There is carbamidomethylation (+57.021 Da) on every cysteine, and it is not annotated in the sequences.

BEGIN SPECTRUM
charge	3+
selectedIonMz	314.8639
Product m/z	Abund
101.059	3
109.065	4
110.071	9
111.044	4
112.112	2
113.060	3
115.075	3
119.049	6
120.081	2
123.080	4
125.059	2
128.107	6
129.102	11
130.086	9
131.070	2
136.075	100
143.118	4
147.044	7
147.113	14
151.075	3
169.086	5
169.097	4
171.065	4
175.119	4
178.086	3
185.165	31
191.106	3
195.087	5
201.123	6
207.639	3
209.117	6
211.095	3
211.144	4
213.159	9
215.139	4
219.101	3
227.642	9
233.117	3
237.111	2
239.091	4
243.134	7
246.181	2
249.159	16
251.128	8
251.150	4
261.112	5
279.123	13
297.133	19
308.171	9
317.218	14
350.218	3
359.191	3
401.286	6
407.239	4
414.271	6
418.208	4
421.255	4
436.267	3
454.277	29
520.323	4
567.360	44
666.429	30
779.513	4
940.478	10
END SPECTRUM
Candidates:
1. YIVIHGIK, 99%
Molecular formula: C46H75N11O10
Calculated mass: 941.5698 Da
Mass error: +0.0 ppm
Bond coverage: 6 of 7
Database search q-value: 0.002
Neutral mass: 941.570 Da
Stretches of unproven order: G6-I7
Annotation:
* 147.11 = y1
* 317.22 = y3
* 454.28 = y4
* 227.64 = y4²⁺
* 567.36 = y5
* 666.43 = y6
* 779.51 = y7
* 129.10 = y1-H2O
* 130.09 = y1-NH3
* 436.27 = y4-H2O
* 249.16 = a2
* 185.17 = internal IV-CO
* 195.09 = internal HG
* 213.16 = internal IV
* 251.15 = internal IH
* 308.17 = internal IHG
* 350.22 = internal VIH
* 407.24 = internal VIHG
* 421.26 = internal IHGI
* 110.07 = immonium H
* 136.08 = immonium Y

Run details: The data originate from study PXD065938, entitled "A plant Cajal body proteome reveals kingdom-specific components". The sample derives from Nicotiana benthamiana. Sample details: material: leaf nuclear fractions and isolated Cajal bodies; extract: fluorescence-activated sorted nuclei and particles, crosslink reversed; method: label-free, Orbitrap Exploris 480, top20 HCD; pooled peak list. The peptides result from digestion with trypsin. Fragment m/z values are singly charged equivalents where a charge could be assigned, and as recorded otherwise.